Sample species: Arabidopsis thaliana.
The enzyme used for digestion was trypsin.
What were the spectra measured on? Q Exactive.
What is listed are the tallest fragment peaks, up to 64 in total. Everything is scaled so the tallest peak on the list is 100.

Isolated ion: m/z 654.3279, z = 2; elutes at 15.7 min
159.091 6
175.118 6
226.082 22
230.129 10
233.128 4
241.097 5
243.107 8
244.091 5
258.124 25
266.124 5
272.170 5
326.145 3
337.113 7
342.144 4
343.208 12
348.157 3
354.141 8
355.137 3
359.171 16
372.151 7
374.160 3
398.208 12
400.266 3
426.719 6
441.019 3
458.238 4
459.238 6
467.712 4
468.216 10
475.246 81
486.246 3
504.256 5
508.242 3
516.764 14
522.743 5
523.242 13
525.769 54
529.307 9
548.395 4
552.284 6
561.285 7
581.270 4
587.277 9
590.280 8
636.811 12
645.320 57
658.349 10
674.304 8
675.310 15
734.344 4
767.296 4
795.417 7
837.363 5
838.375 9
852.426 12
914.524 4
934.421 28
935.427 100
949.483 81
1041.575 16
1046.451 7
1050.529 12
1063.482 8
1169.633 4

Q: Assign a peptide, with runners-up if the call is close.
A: WATPGHEERPK
Estimated probability: 0.99

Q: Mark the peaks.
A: 159.091 -> immonium W, 230.129 -> a2, 258.124 -> b2, 359.171 -> b3, 398.208 -> y6++, 400.266 -> y3, 426.719 -> y7++, 475.246 -> y8++, 516.764 -> y9-H2O++, 525.769 -> y9++, 529.307 -> y4, 552.284 -> y10-H2O++, 561.285 -> y10++, 581.270 -> b10++, 645.320 -> precursor-H2O++, 658.349 -> y5, 795.417 -> y6, 852.426 -> y7, 949.483 -> y8, 1050.529 -> y9
Looks chimeric with: ENQPYSEDAPR, 2+, precursor 653.29. Ions: 175.118 -> y1, 244.091 -> b2, 272.170 -> y2, 343.208 -> y3, 372.151 -> b3, 458.238 -> y4, 587.277 -> y5, 674.304 -> y6, 934.421 -> y8